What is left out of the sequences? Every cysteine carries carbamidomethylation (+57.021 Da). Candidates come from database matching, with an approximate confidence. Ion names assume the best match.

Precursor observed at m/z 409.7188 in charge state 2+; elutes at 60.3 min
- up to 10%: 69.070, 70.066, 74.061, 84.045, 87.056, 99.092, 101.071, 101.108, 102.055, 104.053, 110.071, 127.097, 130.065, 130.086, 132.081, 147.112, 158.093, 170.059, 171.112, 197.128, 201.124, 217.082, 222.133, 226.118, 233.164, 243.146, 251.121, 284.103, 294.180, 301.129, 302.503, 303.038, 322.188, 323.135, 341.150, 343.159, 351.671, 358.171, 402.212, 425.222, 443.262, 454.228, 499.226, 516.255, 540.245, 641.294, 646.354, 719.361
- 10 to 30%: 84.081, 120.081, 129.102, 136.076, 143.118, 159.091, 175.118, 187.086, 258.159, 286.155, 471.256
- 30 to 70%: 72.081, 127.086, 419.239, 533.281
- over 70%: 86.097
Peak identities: y1+ +R (175.118), y3+ +ML (419.239), y5+ +GG (533.281), b2+ +[+42.0106]-RS (286.155), y1-NH3+ (158.093), y3-NH3+ (402.212), y5-NH3+ (516.255), a2+ (258.159), immonium L/I (86.097), immonium M (104.053)
Best hit: [+42.0106]-RSGGMLR
Reliability: 70%
Lower-ranked matches: other - 30%

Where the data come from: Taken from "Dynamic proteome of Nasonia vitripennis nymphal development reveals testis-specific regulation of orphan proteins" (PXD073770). The sample analysed here came from Nasonia vitripennis. Digestion of the proteins employed trypsin. Tandem mass spectra were obtained on Q Exactive HF.